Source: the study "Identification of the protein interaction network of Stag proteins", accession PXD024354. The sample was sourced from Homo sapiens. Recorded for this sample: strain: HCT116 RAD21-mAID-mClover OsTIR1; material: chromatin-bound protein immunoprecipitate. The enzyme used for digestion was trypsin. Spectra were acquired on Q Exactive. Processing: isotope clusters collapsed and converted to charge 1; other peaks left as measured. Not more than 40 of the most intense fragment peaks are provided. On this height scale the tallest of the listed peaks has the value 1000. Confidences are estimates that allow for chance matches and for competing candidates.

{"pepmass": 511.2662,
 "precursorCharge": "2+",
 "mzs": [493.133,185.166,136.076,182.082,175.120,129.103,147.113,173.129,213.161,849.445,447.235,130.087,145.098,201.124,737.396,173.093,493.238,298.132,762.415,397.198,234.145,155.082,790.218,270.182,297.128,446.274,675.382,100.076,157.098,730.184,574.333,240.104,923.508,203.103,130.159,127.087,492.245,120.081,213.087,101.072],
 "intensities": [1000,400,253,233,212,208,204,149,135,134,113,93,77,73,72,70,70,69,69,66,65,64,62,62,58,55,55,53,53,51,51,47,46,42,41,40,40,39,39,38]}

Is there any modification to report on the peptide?
No, there is none to report.

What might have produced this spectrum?
ATSSTQSLAR, confident

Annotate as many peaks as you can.
- y1, 175.120
- y4, 446.274
- y5, 574.333
- y6, 675.382
- y7, 762.415
- y8, 849.445
- b2, 173.093
- b2-H2O, 155.082
- a2, 145.098
- immonium Q, 101.072

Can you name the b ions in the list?
b2.